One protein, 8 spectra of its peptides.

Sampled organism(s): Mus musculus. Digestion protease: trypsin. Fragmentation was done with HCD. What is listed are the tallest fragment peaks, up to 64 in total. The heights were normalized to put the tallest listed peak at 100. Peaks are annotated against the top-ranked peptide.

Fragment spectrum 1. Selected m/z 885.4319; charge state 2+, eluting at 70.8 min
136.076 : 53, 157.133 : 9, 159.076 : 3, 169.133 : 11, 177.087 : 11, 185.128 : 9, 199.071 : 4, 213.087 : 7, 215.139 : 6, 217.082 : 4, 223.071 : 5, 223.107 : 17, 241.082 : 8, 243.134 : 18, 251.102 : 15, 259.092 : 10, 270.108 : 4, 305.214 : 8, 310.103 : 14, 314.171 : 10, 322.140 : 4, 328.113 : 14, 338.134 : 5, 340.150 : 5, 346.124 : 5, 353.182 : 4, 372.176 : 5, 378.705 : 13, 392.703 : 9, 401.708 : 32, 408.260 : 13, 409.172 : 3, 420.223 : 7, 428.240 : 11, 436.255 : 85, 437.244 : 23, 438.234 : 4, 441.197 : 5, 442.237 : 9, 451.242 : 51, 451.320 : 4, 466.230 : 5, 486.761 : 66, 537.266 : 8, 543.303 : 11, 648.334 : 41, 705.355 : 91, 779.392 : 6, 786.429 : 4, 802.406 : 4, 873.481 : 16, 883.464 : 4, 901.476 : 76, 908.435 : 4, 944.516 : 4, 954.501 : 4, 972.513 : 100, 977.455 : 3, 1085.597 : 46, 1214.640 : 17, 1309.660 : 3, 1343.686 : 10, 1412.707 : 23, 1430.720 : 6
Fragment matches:
m/z 177.087: y2+
m/z 340.150: y3+
m/z 436.255: b1+
m/z 648.334: b3+
m/z 705.355: b4+
m/z 802.406: b5+
m/z 901.476: b6+
m/z 972.513: b7+
m/z 1085.597: b8+
m/z 1214.640: b9+
m/z 1343.686: b10+
m/z 1430.720: b11+
m/z 159.076: y2-H2O+
m/z 322.140: y3-H2O+
m/z 409.172: y4-H2O+
m/z 883.464: b6-H2O+
m/z 954.501: b7-H2O+
m/z 1412.707: b11-H2O+
m/z 408.260: a1+
m/z 873.481: a6+
m/z 944.516: a7+
m/z 157.133: AL-CO internal
m/z 185.128: AL internal
m/z 199.071: ES-H2O internal
m/z 213.087: PD internal
m/z 215.139: LE-CO internal
m/z 217.082: ES internal
m/z 223.107: SY-CO internal
m/z 241.082: EE-H2O internal
m/z 243.134: LE internal
m/z 251.102: SY internal
m/z 259.092: EE internal
m/z 270.108: PDG internal
m/z 314.171: ALE internal
m/z 328.113: EES-H2O internal
m/z 338.134: SYS internal
m/z 346.124: EES internal
m/z 372.176: LEE internal
m/z 466.230: PDGPV internal
m/z 537.266: PDGPVA internal
m/z 136.076: imm(Y)
m/z 305.214: whole tag
Putative IDs:
1) [+304.2071]-MPDGPVALEESYSA	99%

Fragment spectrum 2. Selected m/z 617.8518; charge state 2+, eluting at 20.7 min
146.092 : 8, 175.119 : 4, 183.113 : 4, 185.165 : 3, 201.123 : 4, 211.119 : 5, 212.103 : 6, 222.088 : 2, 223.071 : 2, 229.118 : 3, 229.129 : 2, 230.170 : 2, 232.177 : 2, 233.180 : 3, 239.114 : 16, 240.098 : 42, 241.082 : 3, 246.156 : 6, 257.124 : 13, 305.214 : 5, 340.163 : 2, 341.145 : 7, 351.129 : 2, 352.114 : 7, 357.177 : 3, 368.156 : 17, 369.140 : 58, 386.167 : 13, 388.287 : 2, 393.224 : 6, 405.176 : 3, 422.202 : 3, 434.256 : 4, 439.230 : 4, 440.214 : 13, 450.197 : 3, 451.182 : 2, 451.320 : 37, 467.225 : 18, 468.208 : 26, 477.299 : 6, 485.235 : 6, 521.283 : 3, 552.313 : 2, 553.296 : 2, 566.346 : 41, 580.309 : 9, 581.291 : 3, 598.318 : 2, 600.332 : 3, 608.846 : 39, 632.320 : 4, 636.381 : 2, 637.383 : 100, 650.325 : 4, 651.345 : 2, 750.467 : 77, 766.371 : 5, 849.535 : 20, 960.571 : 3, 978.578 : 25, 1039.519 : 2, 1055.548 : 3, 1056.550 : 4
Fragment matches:
m/z 451.320: y1+
m/z 566.346: y2+
m/z 637.383: y3+
m/z 750.467: y4+
m/z 849.535: y5+
m/z 978.578: y6+
m/z 257.124: b2+
m/z 386.167: b3+
m/z 485.235: b4+
m/z 598.318: b5+
m/z 960.571: y6-H2O+
m/z 239.114: b2-H2O+
m/z 240.098: b2-NH3+
m/z 368.156: b3-H2O+
m/z 369.140: b3-NH3+
m/z 467.225: b4-H2O+
m/z 468.208: b4-NH3+
m/z 580.309: b5-H2O+
m/z 581.291: b5-NH3+
m/z 651.345: b6-H2O+
m/z 766.371: b7-H2O+
m/z 229.129: a2+
m/z 608.846: precursor-H2O++
m/z 201.123: EV-CO internal
m/z 229.118: EV internal
m/z 357.177: QEV internal
m/z 305.214: whole tag
Putative IDs:
1) QQEVIADK[+304.2071]	99%

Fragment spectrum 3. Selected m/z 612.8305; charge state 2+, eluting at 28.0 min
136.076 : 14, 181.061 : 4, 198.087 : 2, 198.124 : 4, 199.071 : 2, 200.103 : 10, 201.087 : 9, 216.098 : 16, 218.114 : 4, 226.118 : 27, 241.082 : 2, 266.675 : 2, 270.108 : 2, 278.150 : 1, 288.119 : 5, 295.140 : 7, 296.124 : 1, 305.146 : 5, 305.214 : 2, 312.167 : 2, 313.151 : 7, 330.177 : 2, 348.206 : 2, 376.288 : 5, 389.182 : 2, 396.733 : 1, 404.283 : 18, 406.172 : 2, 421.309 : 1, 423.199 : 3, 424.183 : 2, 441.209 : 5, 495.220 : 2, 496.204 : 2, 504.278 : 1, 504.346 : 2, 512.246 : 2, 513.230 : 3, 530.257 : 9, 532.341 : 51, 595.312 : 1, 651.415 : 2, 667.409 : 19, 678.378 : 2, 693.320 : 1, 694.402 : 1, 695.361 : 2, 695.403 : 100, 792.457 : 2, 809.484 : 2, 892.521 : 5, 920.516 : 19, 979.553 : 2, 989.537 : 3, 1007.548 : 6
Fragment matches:
m/z 218.114: y2+
m/z 305.146: y3+
m/z 530.257: y5+
m/z 693.320: y6+
m/z 404.283: b1+
m/z 532.341: b2+
m/z 695.403: b3+
m/z 792.457: b4+
m/z 920.516: b5+
m/z 1007.548: b6+
m/z 200.103: y2-H2O+
m/z 201.087: y2-NH3+
m/z 288.119: y3-NH3+
m/z 512.246: y5-H2O+
m/z 513.230: y5-NH3+
m/z 678.378: b3-NH3+
m/z 989.537: b6-H2O+
m/z 376.288: a1+
m/z 504.346: a2+
m/z 667.409: a3+
m/z 892.521: a5+
m/z 979.553: a6+
m/z 198.087: QS-H2O internal
m/z 198.124: PQ-CO internal
m/z 216.098: QS internal
m/z 226.118: PQ internal
m/z 295.140: PQS-H2O internal
m/z 313.151: PQS internal
m/z 389.182: QYP internal
m/z 441.209: PQSQ internal
m/z 136.076: imm(Y)
m/z 305.214: whole tag
Putative IDs:
1) [+304.2071]-VQYPQSQA	99%

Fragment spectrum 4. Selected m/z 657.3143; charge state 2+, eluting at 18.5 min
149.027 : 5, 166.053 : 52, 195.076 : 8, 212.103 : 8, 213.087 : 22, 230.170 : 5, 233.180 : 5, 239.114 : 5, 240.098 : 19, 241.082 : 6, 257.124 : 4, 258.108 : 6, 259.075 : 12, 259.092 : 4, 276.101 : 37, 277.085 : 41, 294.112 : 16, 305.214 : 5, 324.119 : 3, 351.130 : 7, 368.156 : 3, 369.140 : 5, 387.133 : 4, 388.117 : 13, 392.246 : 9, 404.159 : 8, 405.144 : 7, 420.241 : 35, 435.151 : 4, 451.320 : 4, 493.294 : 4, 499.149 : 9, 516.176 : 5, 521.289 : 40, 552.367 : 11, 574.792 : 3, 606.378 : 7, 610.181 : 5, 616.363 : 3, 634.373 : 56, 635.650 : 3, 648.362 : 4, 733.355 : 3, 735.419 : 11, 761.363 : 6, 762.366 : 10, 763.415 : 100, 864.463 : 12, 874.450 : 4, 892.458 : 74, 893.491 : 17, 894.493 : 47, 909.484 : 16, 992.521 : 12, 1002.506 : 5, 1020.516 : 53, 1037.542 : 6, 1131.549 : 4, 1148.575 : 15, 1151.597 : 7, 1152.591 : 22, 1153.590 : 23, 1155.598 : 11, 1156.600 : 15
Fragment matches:
m/z 166.053: y1+
m/z 294.112: y2+
m/z 392.246: b1+
m/z 521.289: b2+
m/z 634.373: b3+
m/z 763.415: b4+
m/z 892.458: b5+
m/z 1020.516: b6+
m/z 1148.575: b7+
m/z 276.101: y2-H2O+
m/z 277.085: y2-NH3+
m/z 404.159: y3-H2O+
m/z 405.144: y3-NH3+
m/z 616.363: b3-H2O+
m/z 874.450: b5-H2O+
m/z 1002.506: b6-H2O+
m/z 1131.549: b7-NH3+
m/z 493.294: a2+
m/z 606.378: a3+
m/z 735.419: a4+
m/z 864.463: a5+
m/z 992.521: a6+
m/z 240.098: EQ-H2O internal
m/z 241.082: EE-H2O internal
m/z 257.124: QQ internal
m/z 258.108: EQ internal
m/z 259.092: EE internal
m/z 305.214: whole tag
Putative IDs:
1) [+304.2071]-SELEEQQM[+15.9949]	99%

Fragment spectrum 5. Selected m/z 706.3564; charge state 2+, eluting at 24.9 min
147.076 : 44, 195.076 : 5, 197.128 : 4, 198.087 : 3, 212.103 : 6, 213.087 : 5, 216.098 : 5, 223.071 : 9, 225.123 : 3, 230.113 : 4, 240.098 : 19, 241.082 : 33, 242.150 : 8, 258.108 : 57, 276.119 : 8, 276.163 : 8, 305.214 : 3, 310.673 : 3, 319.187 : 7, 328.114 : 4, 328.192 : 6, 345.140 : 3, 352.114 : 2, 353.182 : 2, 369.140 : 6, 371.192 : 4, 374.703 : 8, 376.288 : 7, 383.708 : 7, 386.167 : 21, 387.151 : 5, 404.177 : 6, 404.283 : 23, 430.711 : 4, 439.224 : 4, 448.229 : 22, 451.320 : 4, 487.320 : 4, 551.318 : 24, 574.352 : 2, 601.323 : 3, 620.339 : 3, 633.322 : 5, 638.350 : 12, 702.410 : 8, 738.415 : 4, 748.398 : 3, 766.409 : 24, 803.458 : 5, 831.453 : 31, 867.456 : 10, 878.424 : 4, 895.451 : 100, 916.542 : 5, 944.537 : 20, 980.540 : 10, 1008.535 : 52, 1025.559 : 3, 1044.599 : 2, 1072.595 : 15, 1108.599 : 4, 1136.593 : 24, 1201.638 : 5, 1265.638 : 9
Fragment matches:
m/z 147.076: y1+
m/z 276.119: y2+
m/z 404.177: y3+
m/z 404.283: b1+
m/z 551.318: b2+
m/z 638.350: b3+
m/z 766.409: b4+
m/z 895.451: b5+
m/z 1008.535: b6+
m/z 1136.593: b7+
m/z 1265.638: b8+
m/z 258.108: y2-H2O+
m/z 386.167: y3-H2O+
m/z 387.151: y3-NH3+
m/z 487.320: b2-CH4SO+
m/z 574.352: b3-CH4SO+
m/z 620.339: b3-H2O+
m/z 702.410: b4-CH4SO+
m/z 748.398: b4-H2O+
m/z 831.453: b5-CH4SO+
m/z 878.424: b5-NH3+
m/z 944.537: b6-CH4SO+
m/z 1072.595: b7-CH4SO+
m/z 1201.638: b8-CH4SO+
m/z 376.288: a1+
m/z 738.415: a4+
m/z 867.456: a5+
m/z 980.540: a6+
m/z 1108.599: a7+
m/z 198.087: SQ-H2O internal
m/z 216.098: SQ internal
m/z 242.150: IQ internal
m/z 345.140: SQE internal
m/z 353.182: QEI-H2O internal
m/z 371.192: QEI internal
m/z 305.214: whole tag
Putative IDs:
1) [+304.2071]-VM[+15.9949]SQEIQEQ	99%

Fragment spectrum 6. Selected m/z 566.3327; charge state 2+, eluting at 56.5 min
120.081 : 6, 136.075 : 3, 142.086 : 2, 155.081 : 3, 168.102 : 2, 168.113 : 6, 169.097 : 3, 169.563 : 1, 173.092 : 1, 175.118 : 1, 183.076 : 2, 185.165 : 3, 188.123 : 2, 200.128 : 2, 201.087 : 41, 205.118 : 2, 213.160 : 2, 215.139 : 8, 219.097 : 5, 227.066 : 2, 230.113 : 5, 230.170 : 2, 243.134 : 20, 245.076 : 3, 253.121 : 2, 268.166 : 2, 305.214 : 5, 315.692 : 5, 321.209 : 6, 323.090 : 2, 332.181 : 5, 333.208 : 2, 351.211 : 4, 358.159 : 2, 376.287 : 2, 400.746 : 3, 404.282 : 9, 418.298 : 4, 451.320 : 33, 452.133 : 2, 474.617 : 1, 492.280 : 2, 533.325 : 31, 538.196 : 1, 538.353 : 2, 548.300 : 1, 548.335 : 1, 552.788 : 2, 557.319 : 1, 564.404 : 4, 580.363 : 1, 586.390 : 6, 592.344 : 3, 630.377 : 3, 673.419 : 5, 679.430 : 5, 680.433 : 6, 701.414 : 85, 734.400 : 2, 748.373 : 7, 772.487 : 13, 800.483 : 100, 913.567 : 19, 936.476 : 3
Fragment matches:
m/z 219.097: y2+
m/z 332.181: y3+
m/z 404.282: b1+
m/z 533.325: b2+
m/z 630.377: b3+
m/z 701.414: b4+
m/z 800.483: b5+
m/z 913.567: b6+
m/z 201.087: y2-H2O+
m/z 376.287: a1+
m/z 673.419: a4+
m/z 772.487: a5+
m/z 169.097: PA internal
m/z 185.165: VI-CO internal
m/z 213.160: VI internal
m/z 215.139: IE-CO internal
m/z 243.134: IE internal
m/z 268.166: PAV internal
m/z 305.214: whole tag
Putative IDs:
1) [+304.2071]-VEPAVIEA	99%

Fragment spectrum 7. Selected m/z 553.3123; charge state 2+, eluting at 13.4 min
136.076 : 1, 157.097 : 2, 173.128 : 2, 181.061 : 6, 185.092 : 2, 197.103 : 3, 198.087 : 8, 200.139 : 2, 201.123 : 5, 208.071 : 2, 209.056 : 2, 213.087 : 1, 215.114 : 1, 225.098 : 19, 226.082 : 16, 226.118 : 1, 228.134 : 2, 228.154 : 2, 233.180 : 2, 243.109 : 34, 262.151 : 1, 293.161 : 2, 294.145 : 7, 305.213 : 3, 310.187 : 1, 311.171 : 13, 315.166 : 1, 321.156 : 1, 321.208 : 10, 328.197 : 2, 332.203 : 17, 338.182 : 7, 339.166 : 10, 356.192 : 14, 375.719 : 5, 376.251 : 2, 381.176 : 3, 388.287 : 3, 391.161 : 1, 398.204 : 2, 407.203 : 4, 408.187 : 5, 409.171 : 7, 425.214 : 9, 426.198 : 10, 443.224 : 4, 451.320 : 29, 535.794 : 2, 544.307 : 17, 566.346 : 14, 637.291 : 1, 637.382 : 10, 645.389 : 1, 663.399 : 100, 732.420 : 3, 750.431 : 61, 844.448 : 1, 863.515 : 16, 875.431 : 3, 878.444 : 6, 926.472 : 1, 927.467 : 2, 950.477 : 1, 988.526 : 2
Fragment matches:
m/z 451.320: y1+
m/z 566.346: y2+
m/z 663.399: y3+
m/z 750.431: y4+
m/z 375.719: y4++
m/z 863.515: y5+
m/z 243.109: b2+
m/z 356.192: b3+
m/z 443.224: b4+
m/z 645.389: y3-H2O+
m/z 732.420: y4-H2O+
m/z 225.098: b2-H2O+
m/z 226.082: b2-NH3+
m/z 338.182: b3-H2O+
m/z 339.166: b3-NH3+
m/z 425.214: b4-H2O+
m/z 426.198: b4-NH3+
m/z 637.291: b6-H2O+
m/z 215.114: a2+
m/z 328.197: a3+
m/z 544.307: precursor-H2O++
m/z 157.097: SP-CO internal
m/z 173.128: IS-CO internal
m/z 185.092: SP internal
m/z 200.139: NI-CO internal
m/z 201.123: IS internal
m/z 213.087: PD internal
m/z 228.134: NI internal
m/z 315.166: NIS internal
m/z 305.213: whole tag
Putative IDs:
1) QNISPDK[+304.2071]	99%

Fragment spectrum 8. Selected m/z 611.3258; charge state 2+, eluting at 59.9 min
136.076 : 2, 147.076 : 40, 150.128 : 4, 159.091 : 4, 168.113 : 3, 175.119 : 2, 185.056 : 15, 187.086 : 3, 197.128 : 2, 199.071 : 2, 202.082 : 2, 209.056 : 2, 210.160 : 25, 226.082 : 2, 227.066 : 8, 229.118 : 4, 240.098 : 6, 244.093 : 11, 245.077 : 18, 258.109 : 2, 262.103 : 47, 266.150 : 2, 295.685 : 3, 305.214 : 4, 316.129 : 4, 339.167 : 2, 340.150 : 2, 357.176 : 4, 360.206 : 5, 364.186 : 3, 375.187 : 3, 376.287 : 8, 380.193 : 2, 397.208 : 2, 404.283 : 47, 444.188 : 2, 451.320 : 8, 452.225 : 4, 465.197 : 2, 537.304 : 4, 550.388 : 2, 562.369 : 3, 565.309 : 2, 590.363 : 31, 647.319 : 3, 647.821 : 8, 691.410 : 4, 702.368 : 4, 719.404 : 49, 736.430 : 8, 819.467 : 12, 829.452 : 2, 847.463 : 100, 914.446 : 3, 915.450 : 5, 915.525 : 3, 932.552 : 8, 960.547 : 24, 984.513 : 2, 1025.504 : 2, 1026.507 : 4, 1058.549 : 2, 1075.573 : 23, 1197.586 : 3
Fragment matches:
m/z 147.076: y1+
m/z 262.103: y2+
m/z 375.187: y3+
m/z 404.283: b1+
m/z 590.363: b2+
m/z 719.404: b3+
m/z 847.463: b4+
m/z 960.547: b5+
m/z 1075.573: b6+
m/z 244.093: y2-H2O+
m/z 245.077: y2-NH3+
m/z 357.176: y3-H2O+
m/z 829.452: b4-H2O+
m/z 1058.549: b6-NH3+
m/z 376.287: a1+
m/z 562.369: a2+
m/z 691.410: a3+
m/z 819.467: a4+
m/z 932.552: a5+
m/z 229.118: ID internal
m/z 240.098: EQ-H2O internal
m/z 258.109: EQ internal
m/z 316.129: WE internal
m/z 444.188: WEQ internal
m/z 159.091: imm(W)
m/z 305.214: whole tag
Putative IDs:
1) [+304.2071]-VWEQIDQ	99%

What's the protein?
Cytoplasmic dynein 1 heavy chain 1 (Dync1h1, Q9JHU4).